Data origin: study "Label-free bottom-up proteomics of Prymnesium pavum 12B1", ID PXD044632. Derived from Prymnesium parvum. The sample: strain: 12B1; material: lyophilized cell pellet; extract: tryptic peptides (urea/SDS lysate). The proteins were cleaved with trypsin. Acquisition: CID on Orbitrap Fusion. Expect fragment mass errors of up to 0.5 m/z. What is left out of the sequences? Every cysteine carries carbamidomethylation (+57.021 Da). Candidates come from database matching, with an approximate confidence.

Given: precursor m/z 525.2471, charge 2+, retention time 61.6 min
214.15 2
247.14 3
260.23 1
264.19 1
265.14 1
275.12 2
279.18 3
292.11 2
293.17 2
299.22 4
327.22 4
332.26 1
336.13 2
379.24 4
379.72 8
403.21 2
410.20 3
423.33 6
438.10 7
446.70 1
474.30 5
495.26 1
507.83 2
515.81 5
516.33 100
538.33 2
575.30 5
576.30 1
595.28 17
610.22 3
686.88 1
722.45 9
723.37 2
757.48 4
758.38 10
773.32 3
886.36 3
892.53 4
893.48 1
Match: QYYGDYLK
Conf.: 0.99
Elemental formula: C50H68N10O15; Mass error: -6.6 ppm; Matched intensity: 68%; Cleavages seen: 5 of 7; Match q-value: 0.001; Protein: O-methyltransferase domain-containing protein (AB1Y20_013138, A0AB34IM92); Position in protein: 133-140; Measured neutral mass: 1048.480 Da
Matched peaks: 516.33 precursor-H2O++, 595.28 y(5), 758.38 y(6), 379.72 y(6)++, 438.10 b(3)-NH3, 423.33 y(3), 886.36 b(7)-NH3, 773.32 b(6)-NH3, 610.22 b(5)-NH3, 538.33 y(4), 260.23 y(2)